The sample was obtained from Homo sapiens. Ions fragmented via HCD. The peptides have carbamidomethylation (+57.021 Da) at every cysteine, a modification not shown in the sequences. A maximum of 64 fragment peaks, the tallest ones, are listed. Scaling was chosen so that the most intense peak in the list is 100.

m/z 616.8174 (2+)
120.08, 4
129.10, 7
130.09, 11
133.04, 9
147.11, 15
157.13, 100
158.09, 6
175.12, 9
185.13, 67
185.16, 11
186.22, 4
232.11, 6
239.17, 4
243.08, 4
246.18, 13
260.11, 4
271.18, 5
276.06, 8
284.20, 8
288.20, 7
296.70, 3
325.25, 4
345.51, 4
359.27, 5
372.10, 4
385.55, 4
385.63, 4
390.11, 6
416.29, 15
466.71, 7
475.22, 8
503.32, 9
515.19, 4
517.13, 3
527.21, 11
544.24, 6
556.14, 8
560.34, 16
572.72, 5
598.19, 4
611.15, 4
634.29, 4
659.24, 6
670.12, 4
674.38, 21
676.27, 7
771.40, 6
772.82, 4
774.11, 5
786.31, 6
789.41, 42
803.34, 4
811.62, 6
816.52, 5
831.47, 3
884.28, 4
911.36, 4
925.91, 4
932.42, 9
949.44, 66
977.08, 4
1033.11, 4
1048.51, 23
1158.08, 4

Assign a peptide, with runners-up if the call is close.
{"ALVCDNGSGLVK": "near certain"}

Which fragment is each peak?
m/z 129.10: y(1)-H2O
m/z 130.09: y(1)-NH3
m/z 133.04: immonium C(cam)
m/z 147.11: y(1)
m/z 157.13: a(2)
m/z 185.13: b(2)
m/z 232.11: int(VC-CO)
m/z 246.18: y(2)
m/z 260.11: int(VC)
m/z 276.06: int(CD)
m/z 284.20: b(3)
m/z 359.27: y(3)
m/z 390.11: int(CDN)
m/z 416.29: y(4)
m/z 466.71: y(9)-NH3++
m/z 475.22: y(9)++
m/z 503.32: y(5)
m/z 560.34: y(6)
m/z 674.38: y(7)
m/z 771.40: y(8)-H2O
m/z 789.41: y(8)
m/z 932.42: y(9)-NH3
m/z 949.44: y(9)
m/z 1048.51: y(10)

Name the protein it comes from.
Actin, alpha skeletal muscle (ACTA1, P68133), residues 9 to 20; the same sequence is also encoded elsewhere (other genes: 1).